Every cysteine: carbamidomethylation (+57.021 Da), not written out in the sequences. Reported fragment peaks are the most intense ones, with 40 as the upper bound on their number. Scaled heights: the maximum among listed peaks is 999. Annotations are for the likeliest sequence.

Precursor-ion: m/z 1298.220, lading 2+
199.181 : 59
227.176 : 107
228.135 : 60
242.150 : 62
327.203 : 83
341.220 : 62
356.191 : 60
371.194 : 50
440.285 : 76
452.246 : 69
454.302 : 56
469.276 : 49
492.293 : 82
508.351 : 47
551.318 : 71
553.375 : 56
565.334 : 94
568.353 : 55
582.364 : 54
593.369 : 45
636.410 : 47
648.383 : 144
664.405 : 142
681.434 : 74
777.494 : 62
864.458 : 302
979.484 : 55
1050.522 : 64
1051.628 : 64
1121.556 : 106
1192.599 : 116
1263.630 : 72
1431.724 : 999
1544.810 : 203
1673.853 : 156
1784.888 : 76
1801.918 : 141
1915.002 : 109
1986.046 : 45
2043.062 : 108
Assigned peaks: y4 492.293; y6 +GV 648.383; y8 +SE 864.458; y9 +D 979.484; y10 +A 1050.522; y11 +A 1121.556; y12 +A 1192.599; y13 +A 1263.630; y15 +PA 1431.724; y16 +L 1544.810; y17 +E 1673.853; y18 +Q 1801.918; y19 +L 1915.002; y20 +A 1986.046; y21 +G 2043.062; b2 +LL 227.176; b4 +VN 440.285; b5 +L 553.375; b7 +GA 681.434; b10 +LQE 1051.628; y18-NH3 1784.888; b6-NH3 593.369; b7-NH3 664.405; b8-NH3 777.494; a2 199.181; int(NL) 228.135; int(LQ) 242.150; int(LVN) 327.203; int(NLGA) 356.191; int(LQE) 371.194
Interpretation: LLVNLGALQELPAAAAADSEGVGLFR
Match probability: 99%
PTMs: none | Calculated monoisotopic mass: 2594.4068 Da | Bonds covered: 17 of 25 | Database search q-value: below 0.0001 | Order not shown by the fragments: V3-N4, P12-A13, S19-E20, G21-V22, G23-R26

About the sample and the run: Organism of origin: Streptomyces peucetius subsp. caesius. The protease used was trypsin. For these measurements the instrument was Q Exactive HF and fragmentation was done by HCD.